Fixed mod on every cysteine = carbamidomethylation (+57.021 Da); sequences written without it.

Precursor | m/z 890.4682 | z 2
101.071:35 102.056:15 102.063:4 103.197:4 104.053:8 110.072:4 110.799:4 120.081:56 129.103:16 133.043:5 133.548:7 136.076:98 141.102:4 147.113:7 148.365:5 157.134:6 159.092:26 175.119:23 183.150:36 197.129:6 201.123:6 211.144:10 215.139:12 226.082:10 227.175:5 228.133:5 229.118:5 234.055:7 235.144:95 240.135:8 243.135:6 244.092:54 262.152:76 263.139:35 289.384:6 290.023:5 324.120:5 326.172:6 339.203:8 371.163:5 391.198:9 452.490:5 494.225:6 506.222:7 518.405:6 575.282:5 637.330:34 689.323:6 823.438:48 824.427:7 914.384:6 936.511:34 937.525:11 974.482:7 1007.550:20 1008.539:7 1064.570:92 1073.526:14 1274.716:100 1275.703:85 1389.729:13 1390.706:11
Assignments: y1 at 175.119; y2 at 262.152; y5 at 637.330; y7 at 823.438; y8 at 936.511; y9 at 1007.550; y10 at 1064.570; y12 at 1274.716; y13 at 1389.729; b2 at 263.139; b3 at 391.198; b4 at 506.222; a2 at 235.144; internal PL-CO at 183.150; internal IS at 201.123; internal PL at 211.144; internal VQ at 228.133; internal QD at 244.092; internal DPL at 326.172; internal PLGA at 339.203; imm. Q at 101.071; imm. F at 120.081; imm. Y at 136.076
Candidates, best first:
1) YVQDPLGAISVLFDSR [very high]
Modifications: none | Molecular formula: C81H126N20O25 | Theoretical neutral mass: 1778.9203 Da | Cleavages seen: 10 of 15 | Protein: Uncharacterized protein (1F7.275, Q586C8) | Species: Trypanosoma brucei | Residues the ladder does not order: Y1-V2, P5-L6, S10-V11, L12-D14

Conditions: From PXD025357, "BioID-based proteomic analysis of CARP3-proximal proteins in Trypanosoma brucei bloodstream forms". The biological material was derived from Trypanosoma brucei. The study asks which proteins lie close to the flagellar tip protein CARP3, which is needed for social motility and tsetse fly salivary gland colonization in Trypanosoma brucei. Experimental condition: material: cells; time: bloodstream form. Protease: trypsin. The peptides were measured on Q Exactive. These are deconvoluted peaks, so an ion of higher charge, the precursor included, can appear at its 1+ m/z.